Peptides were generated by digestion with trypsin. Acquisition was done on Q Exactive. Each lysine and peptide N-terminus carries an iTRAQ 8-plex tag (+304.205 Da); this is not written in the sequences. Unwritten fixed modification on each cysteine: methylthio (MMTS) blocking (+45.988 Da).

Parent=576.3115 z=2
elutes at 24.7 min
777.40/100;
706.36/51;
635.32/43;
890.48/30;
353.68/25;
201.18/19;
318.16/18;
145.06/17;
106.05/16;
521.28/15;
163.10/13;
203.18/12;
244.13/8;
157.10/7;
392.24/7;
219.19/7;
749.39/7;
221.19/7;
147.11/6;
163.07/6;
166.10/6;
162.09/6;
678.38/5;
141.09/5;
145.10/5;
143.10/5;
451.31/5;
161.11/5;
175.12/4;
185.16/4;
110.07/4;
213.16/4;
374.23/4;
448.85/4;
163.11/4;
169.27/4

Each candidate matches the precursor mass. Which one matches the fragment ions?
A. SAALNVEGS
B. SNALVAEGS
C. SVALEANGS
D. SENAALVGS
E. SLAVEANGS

The answer is SENAALVGS, option D. Matched b and y ions per candidate: 3 for A, 3 for B, 3 for C, 8 for D and 3 for E.

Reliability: 99%
Peaks accounted for: 106.05 (y1), 145.06 (y2-H2O), 157.10 (int VG), 163.07 (y2), 185.16 (int LV-CO), 213.16 (int LV), 244.13 (y3-H2O), 392.24 (b1), 521.28 (b2), 635.32 (b3), 706.36 (b4), 777.40 (b5), 890.48 (b6)